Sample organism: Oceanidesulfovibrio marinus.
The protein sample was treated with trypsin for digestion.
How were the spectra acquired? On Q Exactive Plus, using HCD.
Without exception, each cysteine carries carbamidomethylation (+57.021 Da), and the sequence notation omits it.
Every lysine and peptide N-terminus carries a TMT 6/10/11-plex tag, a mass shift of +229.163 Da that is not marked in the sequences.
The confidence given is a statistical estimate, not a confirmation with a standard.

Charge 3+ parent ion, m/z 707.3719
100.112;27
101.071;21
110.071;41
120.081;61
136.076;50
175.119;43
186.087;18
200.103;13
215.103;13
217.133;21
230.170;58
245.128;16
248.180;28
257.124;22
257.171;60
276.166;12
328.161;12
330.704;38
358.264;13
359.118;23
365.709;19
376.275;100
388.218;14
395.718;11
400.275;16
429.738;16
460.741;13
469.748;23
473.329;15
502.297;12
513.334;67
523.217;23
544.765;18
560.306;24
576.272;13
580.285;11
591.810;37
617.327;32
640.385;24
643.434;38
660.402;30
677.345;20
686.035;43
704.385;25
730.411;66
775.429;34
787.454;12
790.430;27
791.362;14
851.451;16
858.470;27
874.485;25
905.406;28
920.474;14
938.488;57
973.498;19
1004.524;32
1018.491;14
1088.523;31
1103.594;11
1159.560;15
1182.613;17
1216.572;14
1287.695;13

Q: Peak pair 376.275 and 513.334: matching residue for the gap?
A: Difference 137.059, in line with histidine (H) (residue mass 137.059).

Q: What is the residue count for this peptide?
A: 13 residues.

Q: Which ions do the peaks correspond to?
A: 376.275 [y1] | 513.334 [y2] | 120.081 [imm. F] | 257.171 [y2^2+] | 230.170 [tag ion] | 938.488 [b6] | 136.076 [imm. Y] | 686.035 [precursor-CH4SO^3+] | 110.071 [imm. H] | 330.704 [y3^2+] | 591.810 [y7^2+] | 775.429 [y4] | 660.402 [y3] | 874.485 [b6-CH4SO] | 704.385 [b4] | 640.385 [b4-CH4SO] | 523.217 [internal-PFYD] | 469.748 [y5^2+] | 217.133 [internal-PF-CO] | 1182.613 [b8] | 245.128 [internal-PF] | 851.451 [b5] | 388.218 [y4^2+] | 920.474 [b6-H2O] | 460.741 [y5-H2O^2+] | 358.264 [y1-H2O] | 787.454 [b5-CH4SO]

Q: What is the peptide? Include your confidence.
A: M[+15.9949]VIDFSPFYDFHK
Confidence in the match: 0.99